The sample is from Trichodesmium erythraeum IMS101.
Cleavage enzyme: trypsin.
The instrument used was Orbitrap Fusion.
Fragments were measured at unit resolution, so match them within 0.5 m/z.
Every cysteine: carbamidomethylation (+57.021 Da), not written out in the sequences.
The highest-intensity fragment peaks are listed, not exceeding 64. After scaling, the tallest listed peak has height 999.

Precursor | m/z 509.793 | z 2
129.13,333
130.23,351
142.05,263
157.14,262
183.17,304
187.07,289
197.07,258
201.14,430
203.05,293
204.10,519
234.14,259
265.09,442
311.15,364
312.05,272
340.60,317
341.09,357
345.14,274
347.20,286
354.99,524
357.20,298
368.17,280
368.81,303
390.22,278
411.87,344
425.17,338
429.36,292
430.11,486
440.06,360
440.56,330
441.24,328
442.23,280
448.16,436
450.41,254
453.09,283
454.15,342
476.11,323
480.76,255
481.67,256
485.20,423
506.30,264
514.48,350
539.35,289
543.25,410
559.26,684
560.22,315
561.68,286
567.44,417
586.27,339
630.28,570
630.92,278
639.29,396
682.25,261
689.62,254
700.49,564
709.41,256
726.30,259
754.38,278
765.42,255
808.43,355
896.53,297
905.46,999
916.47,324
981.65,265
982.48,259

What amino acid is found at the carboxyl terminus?
It is lysine (K).

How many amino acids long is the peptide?
Peptide length = 9 residues.

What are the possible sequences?
- ITENITISK 0.99

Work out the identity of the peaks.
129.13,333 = y1-H2O
130.23,351 = unknown
142.05,263 = unknown
157.14,262 = unknown
183.17,304 = unknown
187.07,289 = a2
197.07,258 = b2-H2O
201.14,430 = unknown
203.05,293 = unknown
204.10,519 = unknown
234.14,259 = y2
265.09,442 = unknown
311.15,364 = unknown
312.05,272 = unknown
340.60,317 = unknown
341.09,357 = unknown
345.14,274 = unknown
347.20,286 = y3
354.99,524 = unknown
357.20,298 = unknown
368.17,280 = unknown
368.81,303 = unknown
390.22,278 = unknown
411.87,344 = unknown
425.17,338 = unknown
429.36,292 = unknown
430.11,486 = unknown
440.06,360 = unknown
440.56,330 = unknown
441.24,328 = unknown
442.23,280 = unknown
448.16,436 = y4
450.41,254 = unknown
453.09,283 = unknown
454.15,342 = unknown
476.11,323 = unknown
480.76,255 = unknown
481.67,256 = unknown
485.20,423 = unknown
506.30,264 = unknown
514.48,350 = unknown
539.35,289 = unknown
543.25,410 = unknown
559.26,684 = unknown
560.22,315 = unknown
561.68,286 = unknown
567.44,417 = unknown
586.27,339 = unknown
630.28,570 = unknown
630.92,278 = unknown
639.29,396 = unknown
682.25,261 = unknown
689.62,254 = unknown
700.49,564 = unknown
709.41,256 = unknown
726.30,259 = unknown
754.38,278 = unknown
765.42,255 = unknown
808.43,355 = unknown
896.53,297 = unknown
905.46,999 = y8
916.47,324 = unknown
981.65,265 = unknown
982.48,259 = unknown